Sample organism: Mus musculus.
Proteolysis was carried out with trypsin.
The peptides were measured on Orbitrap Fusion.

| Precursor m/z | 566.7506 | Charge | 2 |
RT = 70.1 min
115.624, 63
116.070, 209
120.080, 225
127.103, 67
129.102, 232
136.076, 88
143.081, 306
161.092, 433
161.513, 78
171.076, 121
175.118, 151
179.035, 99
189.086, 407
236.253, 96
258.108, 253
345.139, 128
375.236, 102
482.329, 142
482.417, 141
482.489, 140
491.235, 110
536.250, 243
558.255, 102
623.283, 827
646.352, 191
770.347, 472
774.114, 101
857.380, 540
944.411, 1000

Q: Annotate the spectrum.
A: [(944.411, "y8"), (623.283, "y5"), (857.380, "y7"), (770.347, "y6"), (161.092, "a2"), (189.086, "b2"), (258.108, "b3-H2O"), (536.250, "y4"), (120.080, "imm. F"), (175.118, "y1"), (345.139, "b4-H2O"), (171.076, "b2-H2O"), (375.236, "y3")]

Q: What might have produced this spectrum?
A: STSSFSC(cm)LSR
Confidence: 99%

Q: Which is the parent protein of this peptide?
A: Keratin, type II cytoskeletal 2 epidermal (KRT2, P35908, Homo sapiens), residues 36 to 45.

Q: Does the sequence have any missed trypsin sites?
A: Zero missed sites.

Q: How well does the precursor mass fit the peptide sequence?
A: Compared with the calculated m/z (566.7506), the error amounts to 0.0 ppm.